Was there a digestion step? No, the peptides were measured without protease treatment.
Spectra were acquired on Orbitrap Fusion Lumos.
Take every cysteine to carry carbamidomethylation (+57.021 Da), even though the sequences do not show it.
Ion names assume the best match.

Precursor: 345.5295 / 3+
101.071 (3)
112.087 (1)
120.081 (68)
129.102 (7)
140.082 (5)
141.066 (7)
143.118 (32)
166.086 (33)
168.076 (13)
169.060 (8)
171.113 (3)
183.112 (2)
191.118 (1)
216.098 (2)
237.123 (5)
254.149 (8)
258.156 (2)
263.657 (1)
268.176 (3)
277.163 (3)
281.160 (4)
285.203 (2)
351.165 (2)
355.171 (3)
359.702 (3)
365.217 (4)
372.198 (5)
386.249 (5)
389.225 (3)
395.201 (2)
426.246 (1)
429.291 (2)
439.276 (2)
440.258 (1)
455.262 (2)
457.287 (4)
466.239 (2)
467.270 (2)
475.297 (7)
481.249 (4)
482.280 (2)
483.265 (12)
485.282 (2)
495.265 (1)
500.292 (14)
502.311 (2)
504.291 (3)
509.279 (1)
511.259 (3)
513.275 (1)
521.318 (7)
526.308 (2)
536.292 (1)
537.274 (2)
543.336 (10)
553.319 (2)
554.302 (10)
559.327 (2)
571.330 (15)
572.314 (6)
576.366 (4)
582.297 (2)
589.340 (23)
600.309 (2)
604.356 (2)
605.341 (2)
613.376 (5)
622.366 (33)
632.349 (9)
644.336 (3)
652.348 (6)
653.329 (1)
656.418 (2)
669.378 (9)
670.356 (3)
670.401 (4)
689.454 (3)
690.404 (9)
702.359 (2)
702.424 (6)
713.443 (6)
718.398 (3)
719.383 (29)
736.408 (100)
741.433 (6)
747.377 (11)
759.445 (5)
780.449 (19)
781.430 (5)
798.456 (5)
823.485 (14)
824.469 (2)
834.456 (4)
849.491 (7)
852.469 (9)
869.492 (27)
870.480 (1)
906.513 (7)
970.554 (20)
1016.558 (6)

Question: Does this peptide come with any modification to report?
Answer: Nope.

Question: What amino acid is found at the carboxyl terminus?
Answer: Phenylalanine (F)

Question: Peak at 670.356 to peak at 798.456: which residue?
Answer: For a gap of 128.100, the match is lysine (K), with residue mass 128.095.

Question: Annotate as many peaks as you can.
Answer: a1 101.071, imm R-NH3 112.087, imm F 120.081, GI-CO internal 143.118, y1 166.086, b2-H2O 168.076, b2-NH3 169.060, GI internal 171.113, y3 2+ 183.112, NT internal 216.098, y2 237.123, TR internal 258.156, b3-H2O 281.160, RK internal 285.203, y6-H2O 2+ 359.702, y3 365.217, NTR internal 372.198, TRK internal 386.249, b4-H2O 395.201, b8-H2O 2+ 426.246, TRKA internal 457.287, INTR internal 485.282, NTRK internal 500.292, y4-NH3 504.291, y4 521.318, y5-H2O 604.356, y5-NH3 605.341, y5 622.366, b6-H2O 652.348, b6-NH3 653.329, b6 670.356, y6-H2O 718.398, y6-NH3 719.383, y6 736.408, b7-H2O 780.449, b7-NH3 781.430, b7 798.456, y7 849.491, b8-NH3 852.469, b8 869.492, y8 906.513

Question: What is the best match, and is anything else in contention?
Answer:
  QGINTRKAF | 0.99

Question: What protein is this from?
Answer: Actin-binding protein WASF2 (WASF2, Q9Y6W5, Homo sapiens), residues 92 to 100.

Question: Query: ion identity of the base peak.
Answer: m/z 736.408 corresponds to y6, i.e. the last 6 residues (NTRKAF), charge 1+.

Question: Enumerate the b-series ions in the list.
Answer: b6, b7 and b8.

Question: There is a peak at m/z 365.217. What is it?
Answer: The signal at m/z 365.217 is annotated y3: the last 3 residues (KAF), charge 1+.